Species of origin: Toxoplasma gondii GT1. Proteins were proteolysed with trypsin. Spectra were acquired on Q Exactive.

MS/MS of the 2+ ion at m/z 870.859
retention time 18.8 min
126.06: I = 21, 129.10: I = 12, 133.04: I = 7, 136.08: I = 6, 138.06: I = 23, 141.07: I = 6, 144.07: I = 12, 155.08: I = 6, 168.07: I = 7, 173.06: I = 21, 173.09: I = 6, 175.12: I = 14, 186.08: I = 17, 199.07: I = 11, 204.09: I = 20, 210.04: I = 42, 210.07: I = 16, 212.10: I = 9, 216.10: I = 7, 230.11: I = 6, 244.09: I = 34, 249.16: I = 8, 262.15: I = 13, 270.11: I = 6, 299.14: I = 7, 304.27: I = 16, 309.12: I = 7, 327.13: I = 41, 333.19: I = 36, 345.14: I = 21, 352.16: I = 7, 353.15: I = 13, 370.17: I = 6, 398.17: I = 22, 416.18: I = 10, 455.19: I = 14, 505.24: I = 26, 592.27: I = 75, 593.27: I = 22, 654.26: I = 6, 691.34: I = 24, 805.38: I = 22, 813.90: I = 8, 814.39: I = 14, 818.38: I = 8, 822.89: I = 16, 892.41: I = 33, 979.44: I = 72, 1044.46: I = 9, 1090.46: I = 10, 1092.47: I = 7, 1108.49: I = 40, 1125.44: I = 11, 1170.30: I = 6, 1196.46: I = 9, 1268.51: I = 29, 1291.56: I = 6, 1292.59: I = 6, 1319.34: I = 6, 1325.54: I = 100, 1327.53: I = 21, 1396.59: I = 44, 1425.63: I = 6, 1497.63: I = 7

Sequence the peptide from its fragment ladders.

The precursor has m/z 870.859 and charge 2+, which gives a neutral mass of 1739.703 Da.

y ions: C-terminus first, starting mass water plus a proton (19.018):
y1 175.12: +156.10 = R
y2 262.15: +87.03 = S
y3 333.19: +71.04 = A
y5 505.24: +172.05 = tentatively D + G, order unknown
y6 592.27: +87.03 = S
y7 691.34: +99.07 = V
y8 805.38: +114.04 = N
y9 892.41: +87.03 = S
y10 979.44: +87.03 = S
y11 1108.49: +129.05 = E
y12 1268.51: +160.02 = C(+57.02)
y13 1325.54: +57.03 = G
y14 1396.59: +71.05 = A
y15 1497.63: +101.04 = T
From the final y ion to the full peptide (MH+): 243.08 = tentatively D + Q, or E + N, order unknown

Reading the b ions from the N-terminus, with a proton (1.007) as the start:
b2 173.06: +172.05 = tentatively D + G, order unknown
b3 244.09: +71.03 = A
b4 345.14: +101.05 = T
b5 416.18: +71.04 = A

What the steps support is <172.05>ATAGC[Carbamidomethyl]ESSNVS<172.05>ASR; they leave the rest open.

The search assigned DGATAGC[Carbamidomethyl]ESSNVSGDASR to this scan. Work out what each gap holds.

DG accounts for the 172.05 gap (calc. 172.048).
GD accounts for the 172.05 gap (calc. 172.048).
Whole peptide: calculated 1739.702 Da, measured 1739.703.

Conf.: near certain
Peaks accounted for:
133.04,immonium C(cam)
155.08,int. AT-H2O
173.06,b2
173.09,int. AT
175.12,y1
212.10,int. GAT-H2O
216.10,a3
230.11,int. GAT
244.09,b3
262.15,y2
327.13,b4-H2O
333.19,y3
345.14,b4
398.17,b5-H2O
416.18,b5
455.19,b6-H2O
505.24,y5
592.27,y6
654.26,y13-H2O²⁺
691.34,y7
805.38,y8
892.41,y9
979.44,y10
1090.46,y11-H2O
1108.49,y11
1268.51,y12
1325.54,y13
1396.59,y14
1497.63,y15